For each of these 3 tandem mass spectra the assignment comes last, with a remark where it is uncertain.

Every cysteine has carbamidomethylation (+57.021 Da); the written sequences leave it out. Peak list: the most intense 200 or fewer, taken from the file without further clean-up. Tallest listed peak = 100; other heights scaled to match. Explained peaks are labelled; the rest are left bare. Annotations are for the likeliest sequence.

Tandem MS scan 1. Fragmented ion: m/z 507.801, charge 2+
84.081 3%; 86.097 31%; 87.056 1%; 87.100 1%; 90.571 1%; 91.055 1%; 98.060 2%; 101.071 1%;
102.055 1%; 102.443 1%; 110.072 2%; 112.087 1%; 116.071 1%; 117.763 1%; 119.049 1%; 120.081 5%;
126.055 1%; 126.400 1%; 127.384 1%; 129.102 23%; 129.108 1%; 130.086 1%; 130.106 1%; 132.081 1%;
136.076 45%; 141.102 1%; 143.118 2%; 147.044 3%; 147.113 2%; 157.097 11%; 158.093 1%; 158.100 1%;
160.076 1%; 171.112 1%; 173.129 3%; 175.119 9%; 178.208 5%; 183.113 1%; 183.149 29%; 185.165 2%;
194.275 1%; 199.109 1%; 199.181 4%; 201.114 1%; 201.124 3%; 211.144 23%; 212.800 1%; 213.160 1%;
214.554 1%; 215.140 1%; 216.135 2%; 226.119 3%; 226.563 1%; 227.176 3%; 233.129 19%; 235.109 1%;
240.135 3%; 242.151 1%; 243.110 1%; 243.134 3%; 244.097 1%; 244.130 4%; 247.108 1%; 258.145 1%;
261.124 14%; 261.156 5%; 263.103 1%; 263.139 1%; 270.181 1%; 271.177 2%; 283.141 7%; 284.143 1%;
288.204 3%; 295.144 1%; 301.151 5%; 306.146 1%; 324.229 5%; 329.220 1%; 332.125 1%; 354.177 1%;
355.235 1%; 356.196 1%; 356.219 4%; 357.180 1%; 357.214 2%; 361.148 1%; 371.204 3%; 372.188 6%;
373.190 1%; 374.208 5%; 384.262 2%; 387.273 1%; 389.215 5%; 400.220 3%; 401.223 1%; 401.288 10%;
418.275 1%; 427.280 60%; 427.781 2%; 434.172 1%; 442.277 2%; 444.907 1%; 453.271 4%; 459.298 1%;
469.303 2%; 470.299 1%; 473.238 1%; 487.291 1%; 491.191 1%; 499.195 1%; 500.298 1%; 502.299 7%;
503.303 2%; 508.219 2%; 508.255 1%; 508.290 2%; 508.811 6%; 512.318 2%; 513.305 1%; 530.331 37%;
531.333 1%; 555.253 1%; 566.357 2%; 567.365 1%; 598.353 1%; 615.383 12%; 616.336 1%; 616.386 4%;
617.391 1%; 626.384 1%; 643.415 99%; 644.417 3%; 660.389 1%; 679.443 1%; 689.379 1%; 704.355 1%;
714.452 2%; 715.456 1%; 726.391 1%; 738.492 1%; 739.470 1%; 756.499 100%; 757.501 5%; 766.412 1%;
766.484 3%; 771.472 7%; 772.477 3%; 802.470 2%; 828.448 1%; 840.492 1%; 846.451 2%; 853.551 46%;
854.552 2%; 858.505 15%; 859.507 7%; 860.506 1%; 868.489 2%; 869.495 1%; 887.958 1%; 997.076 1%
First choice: no confident match
Precursor neutral mass: 1013.587 Da

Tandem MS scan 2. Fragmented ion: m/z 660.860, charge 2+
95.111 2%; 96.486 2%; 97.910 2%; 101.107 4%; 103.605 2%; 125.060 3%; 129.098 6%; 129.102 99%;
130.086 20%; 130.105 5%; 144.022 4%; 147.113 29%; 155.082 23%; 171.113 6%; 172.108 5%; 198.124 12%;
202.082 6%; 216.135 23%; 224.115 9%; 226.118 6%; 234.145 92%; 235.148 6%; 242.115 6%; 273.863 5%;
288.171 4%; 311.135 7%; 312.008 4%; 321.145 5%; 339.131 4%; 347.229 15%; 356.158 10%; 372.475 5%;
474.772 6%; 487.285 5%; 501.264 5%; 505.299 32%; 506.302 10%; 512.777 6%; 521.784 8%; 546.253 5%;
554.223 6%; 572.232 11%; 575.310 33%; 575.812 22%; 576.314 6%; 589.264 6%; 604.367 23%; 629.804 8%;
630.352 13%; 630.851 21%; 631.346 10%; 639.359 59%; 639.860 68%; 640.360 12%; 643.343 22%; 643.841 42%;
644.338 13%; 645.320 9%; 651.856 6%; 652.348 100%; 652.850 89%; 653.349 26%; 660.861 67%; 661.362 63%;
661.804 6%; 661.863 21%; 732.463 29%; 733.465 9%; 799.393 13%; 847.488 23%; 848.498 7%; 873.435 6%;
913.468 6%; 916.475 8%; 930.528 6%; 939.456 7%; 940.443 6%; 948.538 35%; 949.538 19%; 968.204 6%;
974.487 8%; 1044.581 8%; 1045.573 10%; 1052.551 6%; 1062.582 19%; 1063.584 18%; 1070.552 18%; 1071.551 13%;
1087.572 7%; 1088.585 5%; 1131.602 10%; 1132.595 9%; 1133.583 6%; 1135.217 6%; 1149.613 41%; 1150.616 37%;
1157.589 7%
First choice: unknown
Precursor neutral mass: 1319.705 Da

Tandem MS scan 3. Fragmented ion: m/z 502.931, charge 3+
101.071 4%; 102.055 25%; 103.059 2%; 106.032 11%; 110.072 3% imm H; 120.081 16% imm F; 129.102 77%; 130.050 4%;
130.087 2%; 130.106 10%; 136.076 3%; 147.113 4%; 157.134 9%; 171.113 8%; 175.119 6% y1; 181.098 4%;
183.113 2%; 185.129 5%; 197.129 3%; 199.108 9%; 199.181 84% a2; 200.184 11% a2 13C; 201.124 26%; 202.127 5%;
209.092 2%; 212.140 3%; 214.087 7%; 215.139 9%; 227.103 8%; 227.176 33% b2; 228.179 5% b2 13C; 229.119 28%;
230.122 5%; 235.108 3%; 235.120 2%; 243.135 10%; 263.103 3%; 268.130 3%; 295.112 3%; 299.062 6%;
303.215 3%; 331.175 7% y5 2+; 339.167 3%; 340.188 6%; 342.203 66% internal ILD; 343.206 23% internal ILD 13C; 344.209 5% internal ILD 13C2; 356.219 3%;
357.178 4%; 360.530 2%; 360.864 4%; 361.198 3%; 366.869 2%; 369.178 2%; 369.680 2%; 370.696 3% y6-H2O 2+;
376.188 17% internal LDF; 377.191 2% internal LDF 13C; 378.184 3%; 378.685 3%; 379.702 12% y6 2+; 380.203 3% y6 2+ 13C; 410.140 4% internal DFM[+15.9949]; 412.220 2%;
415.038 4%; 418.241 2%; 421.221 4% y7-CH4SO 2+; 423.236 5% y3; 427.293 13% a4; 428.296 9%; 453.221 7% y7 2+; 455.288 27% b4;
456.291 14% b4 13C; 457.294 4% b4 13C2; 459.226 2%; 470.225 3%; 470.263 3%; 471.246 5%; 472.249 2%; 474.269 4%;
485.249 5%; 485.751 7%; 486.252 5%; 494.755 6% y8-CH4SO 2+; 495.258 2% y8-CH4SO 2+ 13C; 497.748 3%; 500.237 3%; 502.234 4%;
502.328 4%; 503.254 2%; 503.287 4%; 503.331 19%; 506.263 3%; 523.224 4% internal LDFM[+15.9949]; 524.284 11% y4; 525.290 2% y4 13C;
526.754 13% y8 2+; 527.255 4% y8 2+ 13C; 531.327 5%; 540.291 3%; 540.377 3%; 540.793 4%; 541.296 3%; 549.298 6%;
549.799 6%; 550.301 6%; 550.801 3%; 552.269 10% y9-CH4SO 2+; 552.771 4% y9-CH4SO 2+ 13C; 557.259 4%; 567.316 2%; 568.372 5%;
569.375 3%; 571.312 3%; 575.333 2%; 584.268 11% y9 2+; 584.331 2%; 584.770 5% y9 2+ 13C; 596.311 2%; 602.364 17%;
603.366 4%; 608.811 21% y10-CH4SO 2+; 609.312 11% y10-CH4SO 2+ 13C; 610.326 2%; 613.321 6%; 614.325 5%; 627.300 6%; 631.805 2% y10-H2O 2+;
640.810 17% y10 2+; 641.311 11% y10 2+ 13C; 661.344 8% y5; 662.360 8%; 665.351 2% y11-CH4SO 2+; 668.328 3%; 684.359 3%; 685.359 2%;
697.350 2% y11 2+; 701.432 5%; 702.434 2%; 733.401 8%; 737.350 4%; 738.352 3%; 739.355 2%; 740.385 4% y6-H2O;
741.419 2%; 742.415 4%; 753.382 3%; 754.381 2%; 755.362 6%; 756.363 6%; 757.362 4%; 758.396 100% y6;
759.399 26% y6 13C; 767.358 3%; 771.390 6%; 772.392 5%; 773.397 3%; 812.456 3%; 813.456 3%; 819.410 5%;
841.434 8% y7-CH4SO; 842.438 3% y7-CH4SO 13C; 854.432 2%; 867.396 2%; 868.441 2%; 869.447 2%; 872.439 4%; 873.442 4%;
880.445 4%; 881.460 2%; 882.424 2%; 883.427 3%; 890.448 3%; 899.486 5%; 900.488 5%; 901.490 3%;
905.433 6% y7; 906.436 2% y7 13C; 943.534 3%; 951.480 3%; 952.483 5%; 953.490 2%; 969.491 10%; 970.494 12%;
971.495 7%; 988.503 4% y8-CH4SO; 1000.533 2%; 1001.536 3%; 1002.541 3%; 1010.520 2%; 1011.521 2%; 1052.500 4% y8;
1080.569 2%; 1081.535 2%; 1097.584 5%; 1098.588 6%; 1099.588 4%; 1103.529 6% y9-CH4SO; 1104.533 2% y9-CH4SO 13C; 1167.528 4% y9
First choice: IILDFM[+15.9949]PHTFTR, 99%
Precursor neutral mass: 1505.771 Da

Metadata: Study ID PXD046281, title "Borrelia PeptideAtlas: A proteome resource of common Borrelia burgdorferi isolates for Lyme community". Sample source (organism): Borreliella burgdorferi.